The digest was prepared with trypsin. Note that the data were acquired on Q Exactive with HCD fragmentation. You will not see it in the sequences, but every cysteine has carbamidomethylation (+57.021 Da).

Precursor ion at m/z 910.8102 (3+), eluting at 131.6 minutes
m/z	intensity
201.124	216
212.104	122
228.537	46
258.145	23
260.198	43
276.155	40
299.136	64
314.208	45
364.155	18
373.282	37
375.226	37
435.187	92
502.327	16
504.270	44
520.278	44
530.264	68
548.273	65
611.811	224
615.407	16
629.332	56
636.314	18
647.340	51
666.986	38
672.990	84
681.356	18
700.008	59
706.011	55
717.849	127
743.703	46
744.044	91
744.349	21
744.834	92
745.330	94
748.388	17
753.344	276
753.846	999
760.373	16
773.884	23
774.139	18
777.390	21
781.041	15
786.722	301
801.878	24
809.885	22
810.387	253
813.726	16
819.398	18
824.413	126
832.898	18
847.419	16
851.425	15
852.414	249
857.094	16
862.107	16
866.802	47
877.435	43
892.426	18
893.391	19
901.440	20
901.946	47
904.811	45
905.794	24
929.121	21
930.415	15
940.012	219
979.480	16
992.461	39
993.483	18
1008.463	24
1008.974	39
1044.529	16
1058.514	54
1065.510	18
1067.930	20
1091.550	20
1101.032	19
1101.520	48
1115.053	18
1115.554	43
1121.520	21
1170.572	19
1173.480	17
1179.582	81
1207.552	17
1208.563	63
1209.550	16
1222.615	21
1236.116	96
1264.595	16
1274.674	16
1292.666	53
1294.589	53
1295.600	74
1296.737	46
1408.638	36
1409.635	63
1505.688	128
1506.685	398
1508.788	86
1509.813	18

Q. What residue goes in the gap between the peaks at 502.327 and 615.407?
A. The residue matching the gap of 113.080 is leucine or isoleucine (L/I), residue mass 113.084.

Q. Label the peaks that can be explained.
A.
- y2, 260.198
- y3, 373.282
- y4, 502.327
- y5, 615.407
- y11, 1296.737
- y16(2+), 940.012
- b7, 852.414
- b10, 1222.615
- b10(2+), 611.811
- b12(2+), 717.849
- b14(2+), 832.898
- b15(2+), 901.440
- b17(2+), 1008.974
- b18(2+), 1058.514
- b19(2+), 1115.053
- b20(2+), 1179.582
- b21(2+), 1236.116
- b22(2+), 1292.666
- b15-H2O(2+), 892.426
- b20-H2O(2+), 1170.572
- p-H2O(3+), 904.811
- b19(2+) 13C, 1115.554

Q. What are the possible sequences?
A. VHAIRCDVRDPDMVHNTVLELIK - confident, 98%
Looks chimeric with: SLLPNSSQDELMEVEK [z=2] - b2 201.124, y2 276.155, b3 314.208, y3 375.226, y4 504.270, y6 748.388, y7 877.435, y8 992.461, y10 1207.552, y11 1294.589, y12 1408.638, y13 1505.688